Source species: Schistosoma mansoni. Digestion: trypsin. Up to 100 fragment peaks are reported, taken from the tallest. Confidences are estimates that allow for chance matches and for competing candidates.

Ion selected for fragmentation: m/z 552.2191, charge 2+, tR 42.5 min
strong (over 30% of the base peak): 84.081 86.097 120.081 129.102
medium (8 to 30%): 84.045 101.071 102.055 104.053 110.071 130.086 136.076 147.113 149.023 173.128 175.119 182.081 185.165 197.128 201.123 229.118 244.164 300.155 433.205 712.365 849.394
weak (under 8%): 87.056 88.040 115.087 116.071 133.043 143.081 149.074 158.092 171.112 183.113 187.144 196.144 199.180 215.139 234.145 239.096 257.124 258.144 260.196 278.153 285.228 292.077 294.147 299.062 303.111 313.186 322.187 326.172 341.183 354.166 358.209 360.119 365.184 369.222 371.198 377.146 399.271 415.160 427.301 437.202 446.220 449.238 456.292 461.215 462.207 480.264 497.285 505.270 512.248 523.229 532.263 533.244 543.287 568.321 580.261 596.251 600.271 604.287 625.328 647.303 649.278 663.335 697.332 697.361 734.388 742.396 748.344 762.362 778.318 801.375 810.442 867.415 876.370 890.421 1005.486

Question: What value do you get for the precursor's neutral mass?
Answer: 1102.424 Da = 2 × (m/z − 1.00728).

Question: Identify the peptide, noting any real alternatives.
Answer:
1. FNDMAC[Carbamidomethyl]AM[Oxidation]K | 0.90
2. FNDM[Oxidation]AC[Carbamidomethyl]AMK | 0.10

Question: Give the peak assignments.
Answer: imm(K-NH3) 84.081, imm(N) 87.056, imm(D) 88.040, imm(M) 104.053, imm(F) 120.081, y1-H2O 129.102, y1-NH3 130.086, imm(C(cam)) 133.043, y1 147.113, y2 294.147, b3-NH3 360.119, y3 365.184, b3 377.146, y4-CH4SO 461.215, y5 596.251, y7-CH4SO 778.318
Probable co-eluting peptide: MC[Carbamidomethyl]IEAPPQR (2+), giving y1 175.119, b2 292.077, y4 497.285, y5 568.321, y6 697.361, y7 810.442